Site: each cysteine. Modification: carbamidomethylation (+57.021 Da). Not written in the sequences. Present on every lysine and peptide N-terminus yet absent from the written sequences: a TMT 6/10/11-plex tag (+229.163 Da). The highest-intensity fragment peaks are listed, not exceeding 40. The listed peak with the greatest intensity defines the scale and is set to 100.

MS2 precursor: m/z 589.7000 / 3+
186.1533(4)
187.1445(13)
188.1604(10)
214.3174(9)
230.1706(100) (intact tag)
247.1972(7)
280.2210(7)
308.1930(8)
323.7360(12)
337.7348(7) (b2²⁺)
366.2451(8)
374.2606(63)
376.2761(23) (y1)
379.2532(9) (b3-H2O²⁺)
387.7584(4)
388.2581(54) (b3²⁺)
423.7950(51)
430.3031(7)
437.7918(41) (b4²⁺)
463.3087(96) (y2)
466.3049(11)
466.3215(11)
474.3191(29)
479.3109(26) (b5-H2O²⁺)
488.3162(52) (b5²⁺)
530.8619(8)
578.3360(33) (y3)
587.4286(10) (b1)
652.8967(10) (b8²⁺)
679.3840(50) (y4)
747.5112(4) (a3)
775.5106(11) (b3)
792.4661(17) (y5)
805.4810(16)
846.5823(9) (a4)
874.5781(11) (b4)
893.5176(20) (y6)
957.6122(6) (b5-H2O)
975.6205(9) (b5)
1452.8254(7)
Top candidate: KSTVTITDSK, probability 99%
Modifications: only the fixed ones; Molecular formula: C69[13C]12H142N15[15N]3O24; Monoisotopic mass: 1766.0758 Da; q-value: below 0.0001; From protein: Titin (Ttn, A2ASS6); Position in protein: 15534-15543; Observed mass: 1766.078 Da; Order not shown by the fragments: none

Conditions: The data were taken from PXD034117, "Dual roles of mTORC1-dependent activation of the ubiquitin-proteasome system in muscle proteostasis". In terms of species, the sample is from Mus musculus. Protease for the digest: trypsin. Spectra were acquired on Q Exactive HF.